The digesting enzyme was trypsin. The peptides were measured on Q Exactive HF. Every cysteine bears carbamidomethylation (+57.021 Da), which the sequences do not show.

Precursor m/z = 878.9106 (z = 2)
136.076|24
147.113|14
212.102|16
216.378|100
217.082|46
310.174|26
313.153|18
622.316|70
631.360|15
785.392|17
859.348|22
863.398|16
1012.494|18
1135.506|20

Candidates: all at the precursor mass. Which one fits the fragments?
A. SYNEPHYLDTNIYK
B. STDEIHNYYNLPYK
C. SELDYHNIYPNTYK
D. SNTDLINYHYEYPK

Option C. A count of matched b and y ions gives 2 for A, 2 for B, 8 for C and 1 for D.

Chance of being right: 99%
Assigned peaks: 136.08 Y immonium, 147.11 y(1)+, 212.10 internal-PN, 217.08 b(2)+, 310.17 y(2)+, 313.15 internal-PNT, 622.32 y(5)+, 785.39 y(6)+, 859.35 b(7)+, 1012.49 y(8)+, 1135.51 b(9)+